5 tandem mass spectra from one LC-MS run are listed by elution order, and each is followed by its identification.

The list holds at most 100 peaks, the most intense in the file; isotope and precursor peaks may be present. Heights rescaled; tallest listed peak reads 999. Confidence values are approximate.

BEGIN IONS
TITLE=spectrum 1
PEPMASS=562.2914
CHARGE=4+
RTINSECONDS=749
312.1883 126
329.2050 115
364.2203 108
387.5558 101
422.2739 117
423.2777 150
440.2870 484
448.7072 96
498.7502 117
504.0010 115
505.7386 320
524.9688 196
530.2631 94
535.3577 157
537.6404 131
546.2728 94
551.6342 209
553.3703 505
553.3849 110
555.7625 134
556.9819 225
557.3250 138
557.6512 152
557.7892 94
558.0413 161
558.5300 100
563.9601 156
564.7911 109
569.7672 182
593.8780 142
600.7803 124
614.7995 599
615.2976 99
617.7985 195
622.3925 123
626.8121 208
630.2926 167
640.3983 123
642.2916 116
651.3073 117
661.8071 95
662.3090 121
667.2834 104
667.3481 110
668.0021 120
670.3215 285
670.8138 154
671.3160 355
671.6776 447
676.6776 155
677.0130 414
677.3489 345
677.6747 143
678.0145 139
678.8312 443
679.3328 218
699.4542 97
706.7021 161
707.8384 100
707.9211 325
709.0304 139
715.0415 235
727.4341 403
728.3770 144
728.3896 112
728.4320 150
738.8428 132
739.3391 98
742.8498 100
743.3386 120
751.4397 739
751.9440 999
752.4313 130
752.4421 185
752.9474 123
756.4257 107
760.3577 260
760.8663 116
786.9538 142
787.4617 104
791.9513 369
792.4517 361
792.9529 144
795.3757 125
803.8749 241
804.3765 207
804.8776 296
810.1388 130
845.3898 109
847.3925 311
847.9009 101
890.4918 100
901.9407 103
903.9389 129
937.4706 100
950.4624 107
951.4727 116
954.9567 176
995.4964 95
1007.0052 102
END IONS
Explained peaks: 614.80 -> y10^2+, 678.83 -> y11^2+ +Q, 760.36 -> y12^2+ +Y, 803.87 -> y13^2+ +S, 847.39 -> y14^2+ +S, 903.94 -> y15^2+ +L, 530.26 -> y18^4+ +PLT, 440.29 -> b4, 553.37 -> b5 +L, 640.40 -> b6 +S, 727.43 -> b7 +S, 364.22 -> b7^2+, 890.49 -> b8 +Y, 676.68 -> b17^3+, 995.50 -> y8-18, 555.76 -> y9-17^2+, 670.32 -> y11-17^2+, 422.27 -> b4-18, 535.36 -> b5-18, 622.39 -> b6-18, 312.19 -> b6-17^2+, 557.79 -> precursor-18^4+, 558.04 -> precursor-17^4+, 615.30 -> y10^2+ isotope, 679.33 -> y11^2+ isotope, 728.43 -> b7 isotope, 760.87 -> y12^2+ isotope, 804.38 -> y13^2+ isotope, 804.88 -> y13^2+ 2nd isotope, 847.90 -> y14^2+ isotope
Call: KPLTLSSYQTNKERHDELS, 90%
Modified residues: none | Calculated monoisotopic mass: 2245.1339 Da | Taxon: Mus musculus

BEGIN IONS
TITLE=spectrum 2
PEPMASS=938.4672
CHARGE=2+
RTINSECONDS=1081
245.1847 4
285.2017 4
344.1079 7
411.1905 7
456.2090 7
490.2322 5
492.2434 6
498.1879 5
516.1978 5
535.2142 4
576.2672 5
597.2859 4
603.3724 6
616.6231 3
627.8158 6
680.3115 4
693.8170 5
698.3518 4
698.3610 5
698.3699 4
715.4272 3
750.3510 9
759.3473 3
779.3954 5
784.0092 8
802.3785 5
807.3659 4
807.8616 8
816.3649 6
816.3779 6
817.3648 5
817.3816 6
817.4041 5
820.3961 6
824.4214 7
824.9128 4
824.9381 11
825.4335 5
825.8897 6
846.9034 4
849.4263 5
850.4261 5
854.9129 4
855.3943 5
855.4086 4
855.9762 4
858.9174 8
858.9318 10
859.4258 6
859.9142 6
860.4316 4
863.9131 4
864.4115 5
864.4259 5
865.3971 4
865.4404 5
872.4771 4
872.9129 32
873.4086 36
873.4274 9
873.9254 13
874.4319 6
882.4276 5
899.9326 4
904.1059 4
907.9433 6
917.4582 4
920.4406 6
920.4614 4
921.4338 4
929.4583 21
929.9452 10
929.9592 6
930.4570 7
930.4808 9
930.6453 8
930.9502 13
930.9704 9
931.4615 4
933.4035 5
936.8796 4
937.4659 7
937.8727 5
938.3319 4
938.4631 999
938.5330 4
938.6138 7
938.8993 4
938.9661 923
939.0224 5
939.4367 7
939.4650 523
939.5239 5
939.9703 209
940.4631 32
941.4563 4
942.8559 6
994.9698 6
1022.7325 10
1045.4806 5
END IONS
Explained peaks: 245.18 -> y2 +LL, 849.43 -> y9, 824.42 -> y18^2+, 698.36 -> b6, 680.31 -> b15^2+, 759.35 -> b17^2+ +GT, 816.38 -> b18^2+ +N, 872.91 -> b19^2+ +L, 873.43 -> y19-17^2+, 750.35 -> b17-18^2+, 807.37 -> b18-18^2+, 807.86 -> b18-17^2+, 863.91 -> b19-18^2+, 864.41 -> b19-17^2+, 929.46 -> precursor-18^2+, 929.95 -> precursor-17^2+, 938.46 -> precursor^2+, 850.43 -> y9 isotope, 873.41 -> b19^2+ isotope, 873.93 -> y19-17^2+ isotope, 874.43 -> y19-17^2+ 2nd isotope, 929.96 -> precursor-18^2+ isotope, 930.46 -> precursor-18^2+ 2nd isotope
Call: (+42.01)-ADRKANGGGASASSSGTNLL, 99%
Modified residues: acetylation on the N-terminus | Calculated monoisotopic mass: 1874.9082 Da | Taxon: Mus musculus

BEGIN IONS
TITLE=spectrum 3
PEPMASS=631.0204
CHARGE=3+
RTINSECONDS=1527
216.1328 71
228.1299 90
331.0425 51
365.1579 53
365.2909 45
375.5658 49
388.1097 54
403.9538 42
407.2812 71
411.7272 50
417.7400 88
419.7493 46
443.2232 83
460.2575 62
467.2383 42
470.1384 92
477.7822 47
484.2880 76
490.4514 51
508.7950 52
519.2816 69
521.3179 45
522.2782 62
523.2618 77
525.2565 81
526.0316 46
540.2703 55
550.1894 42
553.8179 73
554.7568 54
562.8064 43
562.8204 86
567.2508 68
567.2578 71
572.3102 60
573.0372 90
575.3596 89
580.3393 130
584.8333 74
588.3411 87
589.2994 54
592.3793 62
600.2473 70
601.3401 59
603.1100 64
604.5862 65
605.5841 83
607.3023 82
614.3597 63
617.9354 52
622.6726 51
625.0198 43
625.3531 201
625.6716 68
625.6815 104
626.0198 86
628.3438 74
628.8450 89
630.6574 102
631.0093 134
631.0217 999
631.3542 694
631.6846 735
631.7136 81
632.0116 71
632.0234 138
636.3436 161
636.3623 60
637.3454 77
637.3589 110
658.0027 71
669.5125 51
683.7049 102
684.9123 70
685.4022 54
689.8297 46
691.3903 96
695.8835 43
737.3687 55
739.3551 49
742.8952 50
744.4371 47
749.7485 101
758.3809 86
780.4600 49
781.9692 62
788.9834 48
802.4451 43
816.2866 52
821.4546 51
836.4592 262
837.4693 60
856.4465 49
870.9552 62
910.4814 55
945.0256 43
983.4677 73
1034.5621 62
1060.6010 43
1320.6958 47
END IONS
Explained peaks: 523.26 -> y4, 636.34 -> y5 +L, 836.46 -> y7 +SL, 628.34 -> b12^2+, 1034.56 -> y9-17, 744.44 -> y13-17^2+, 411.73 -> b8-18^2+, 519.28 -> b10-18^2+, 562.81 -> b11-18^2+, 625.02 -> precursor-18^3+, 625.35 -> precursor-17^3+, 628.85 -> b12^2+ isotope, 637.35 -> y5 isotope, 837.47 -> y7 isotope
Call: EEGARLLASKSLLNRYA, 90%
Modified residues: none | Calculated monoisotopic mass: 1890.0323 Da | Taxon: Mus musculus

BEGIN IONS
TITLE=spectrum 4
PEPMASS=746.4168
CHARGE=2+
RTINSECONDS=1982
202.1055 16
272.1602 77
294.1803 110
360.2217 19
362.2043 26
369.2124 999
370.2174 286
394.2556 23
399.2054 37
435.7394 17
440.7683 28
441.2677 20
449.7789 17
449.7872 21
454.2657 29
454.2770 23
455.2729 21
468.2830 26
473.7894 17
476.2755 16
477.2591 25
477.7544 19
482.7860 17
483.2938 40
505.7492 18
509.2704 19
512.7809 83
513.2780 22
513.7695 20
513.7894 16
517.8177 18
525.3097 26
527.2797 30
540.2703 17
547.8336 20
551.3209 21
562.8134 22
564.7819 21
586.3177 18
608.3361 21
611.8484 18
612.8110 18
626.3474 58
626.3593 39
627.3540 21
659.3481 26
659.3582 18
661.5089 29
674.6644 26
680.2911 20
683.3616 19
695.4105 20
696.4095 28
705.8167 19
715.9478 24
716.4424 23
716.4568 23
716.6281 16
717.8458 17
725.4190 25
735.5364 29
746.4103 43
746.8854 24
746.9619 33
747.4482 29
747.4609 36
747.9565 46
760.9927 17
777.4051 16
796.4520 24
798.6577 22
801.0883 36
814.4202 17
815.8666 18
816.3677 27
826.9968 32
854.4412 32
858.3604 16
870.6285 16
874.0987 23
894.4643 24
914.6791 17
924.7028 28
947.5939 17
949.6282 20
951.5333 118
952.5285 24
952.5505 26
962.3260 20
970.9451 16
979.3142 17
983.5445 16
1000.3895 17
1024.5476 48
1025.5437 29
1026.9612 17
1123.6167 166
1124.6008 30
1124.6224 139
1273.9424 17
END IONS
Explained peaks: 272.16 -> y3 +PVG, 369.21 -> y4 +P, 468.28 -> y5 +V, 611.85 -> y12^2+, 527.28 -> b5, 626.35 -> b6 +V, 362.20 -> b7^2+ +P, 854.44 -> b8 +M, 477.26 -> b9^2+ +V, 1024.55 -> b10 +A, 512.78 -> b10^2+, 1123.62 -> b11 +V, 659.36 -> b13^2+ +PP, 509.27 -> b5-18, 608.34 -> b6-18, 746.41 -> precursor^2+, 294.18 -> int(VPP), 399.21 -> int(PMVA), 454.27 -> int(PKEV), 551.32 -> int(PKEVP), 370.22 -> y4 isotope, 513.28 -> b10^2+ isotope, 627.35 -> b6 isotope, 1025.54 -> b10 isotope, 1124.62 -> b11 isotope
Call: ATPKEVPMVAVPPVG, 99%
Modified residues: none | Calculated monoisotopic mass: 1490.8167 Da | Taxon: Mus musculus

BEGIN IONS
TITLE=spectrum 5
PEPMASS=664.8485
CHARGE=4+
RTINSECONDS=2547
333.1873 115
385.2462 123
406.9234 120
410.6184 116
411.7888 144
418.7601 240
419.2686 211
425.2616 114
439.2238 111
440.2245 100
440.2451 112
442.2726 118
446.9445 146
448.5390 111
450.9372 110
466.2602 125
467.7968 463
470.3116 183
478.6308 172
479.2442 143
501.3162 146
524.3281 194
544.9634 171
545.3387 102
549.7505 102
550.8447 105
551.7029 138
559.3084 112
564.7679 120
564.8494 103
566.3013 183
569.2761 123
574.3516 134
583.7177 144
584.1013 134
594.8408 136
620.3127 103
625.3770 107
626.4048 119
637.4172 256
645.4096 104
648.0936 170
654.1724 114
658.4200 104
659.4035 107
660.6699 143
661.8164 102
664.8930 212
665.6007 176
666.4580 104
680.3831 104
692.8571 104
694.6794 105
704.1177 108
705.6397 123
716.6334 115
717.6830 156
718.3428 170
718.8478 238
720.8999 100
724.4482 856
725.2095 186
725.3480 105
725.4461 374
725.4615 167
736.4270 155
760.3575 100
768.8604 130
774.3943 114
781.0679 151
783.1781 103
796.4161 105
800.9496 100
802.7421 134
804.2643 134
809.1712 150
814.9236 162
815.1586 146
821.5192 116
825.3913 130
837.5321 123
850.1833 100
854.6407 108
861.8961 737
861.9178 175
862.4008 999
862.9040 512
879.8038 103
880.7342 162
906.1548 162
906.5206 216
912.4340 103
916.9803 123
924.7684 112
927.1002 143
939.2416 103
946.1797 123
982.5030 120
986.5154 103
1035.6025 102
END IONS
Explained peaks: 524.33 -> y4, 637.42 -> y5 +L, 724.45 -> y6 +S, 837.53 -> y7 +L, 419.27 -> y7^2+, 467.80 -> y8^2+ +P, 718.34 -> b13^2+, 768.86 -> b14^2+ +T, 861.90 -> b16^2+ +AD, 564.77 -> b10-18^2+, 760.36 -> b14-17^2+, 470.31 -> int(SLLR), 718.85 -> b13^2+ isotope, 725.45 -> y6 isotope, 862.40 -> b16^2+ isotope, 862.90 -> b16^2+ 2nd isotope
Call: GSENEMRRSVAAFTADPLSLLRHV, 90%
Modified residues: none | Calculated monoisotopic mass: 2655.3551 Da | Taxon: Mus musculus

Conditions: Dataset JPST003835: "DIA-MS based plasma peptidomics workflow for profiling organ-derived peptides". Sample from Mus musculus. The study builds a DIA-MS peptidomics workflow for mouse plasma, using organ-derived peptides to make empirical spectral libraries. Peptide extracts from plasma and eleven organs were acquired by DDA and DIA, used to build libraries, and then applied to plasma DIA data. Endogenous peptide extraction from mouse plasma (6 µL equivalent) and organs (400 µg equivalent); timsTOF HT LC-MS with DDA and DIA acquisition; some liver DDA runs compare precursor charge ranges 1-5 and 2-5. Sample details: material: pancreas; extract: endogenous peptide extract. The peptides under study were measured in the absence of a protease digestion step. Instrument of acquisition: timsTOF HT.